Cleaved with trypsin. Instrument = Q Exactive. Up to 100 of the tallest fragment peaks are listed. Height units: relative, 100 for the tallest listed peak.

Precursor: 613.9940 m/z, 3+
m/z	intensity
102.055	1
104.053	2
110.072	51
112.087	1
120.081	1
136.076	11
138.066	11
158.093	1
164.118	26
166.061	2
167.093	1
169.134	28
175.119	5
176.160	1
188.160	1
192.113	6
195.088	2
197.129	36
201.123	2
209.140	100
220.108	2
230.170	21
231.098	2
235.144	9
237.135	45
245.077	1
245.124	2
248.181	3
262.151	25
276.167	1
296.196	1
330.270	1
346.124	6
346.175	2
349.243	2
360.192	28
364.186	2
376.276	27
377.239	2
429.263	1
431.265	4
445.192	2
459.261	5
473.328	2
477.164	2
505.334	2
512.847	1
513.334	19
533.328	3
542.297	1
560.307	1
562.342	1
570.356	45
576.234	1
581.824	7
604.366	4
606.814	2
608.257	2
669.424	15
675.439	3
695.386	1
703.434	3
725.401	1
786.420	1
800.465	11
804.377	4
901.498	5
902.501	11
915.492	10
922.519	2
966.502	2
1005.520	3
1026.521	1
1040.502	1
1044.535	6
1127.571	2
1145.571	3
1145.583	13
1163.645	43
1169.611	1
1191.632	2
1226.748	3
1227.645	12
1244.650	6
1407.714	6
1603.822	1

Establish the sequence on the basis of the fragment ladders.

The 3+ precursor ion, m/z 613.9940, has neutral mass 1838.960 Da.

The y ladder begins at 19.018 (water plus a proton) and is read from the C-terminus:
y1 376.276: +357.258 = K(+229.16)
y2 513.334: +137.058 = H
y3 570.356: +57.022 = G
y4 669.424: +99.068 = V
y5 800.465: +131.041 = M
y6 915.492: +115.027 = D
y7 1044.535: +129.043 = E
y8 1145.583: +101.048 = T
y9 1244.650: +99.067 = V
y10 1407.714: +163.064 = Y
y12 1603.822: +196.108 = possibly P + V
Between the last y ion and the whole peptide (MH+): 236.15 = possibly H + V

Stepping through the b ions from the N-terminus, beginning from a proton (1.007):
b2 237.135: +236.128 = possibly H + V
b(n) 695.386: +458.251 = a gap (residues unknown)
b(n) 1040.502: +345.116 = a gap (residues unknown)

These steps get as far as <236.128><196.108>YVTEDMVGHK(+229.16), leaving the gaps open.

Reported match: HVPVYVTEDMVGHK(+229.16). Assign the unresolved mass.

- HV: calculated 236.127, observed 236.128
- PV: calculated 196.121, observed 196.108
Peptide mass: 1838.955 Da (calculated).

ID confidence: 99%
Peak assignments:
102.055: immonium E
104.053: immonium M
110.072: immonium H
136.076: immonium Y
167.093: int(GH-CO)
169.134: int(VP-CO)
195.088: int(GH)
197.129: int(VP)
201.123: int(VT)
209.140: a2
230.170: whole tag
231.098: int(TE)
237.135: b2
245.077: int(ED)
296.196: int(VPV)
346.124: int(TED)
346.175: int(YVT-H2O)
360.192: int(PVY)
364.186: int(YVT)
376.276: y1
445.192: int(VTED)
459.261: int(VPVY)
477.164: int(TEDM)
513.334: y2
560.307: int(PVYVT)
570.356: y3
669.424: y4
695.386: b6
800.465: y5
915.492: y6
1026.521: y7-H2O
1040.502: b9
1044.535: y7
1127.571: y8-H2O
1145.583: y8
1244.650: y9
1407.714: y10
1603.822: y12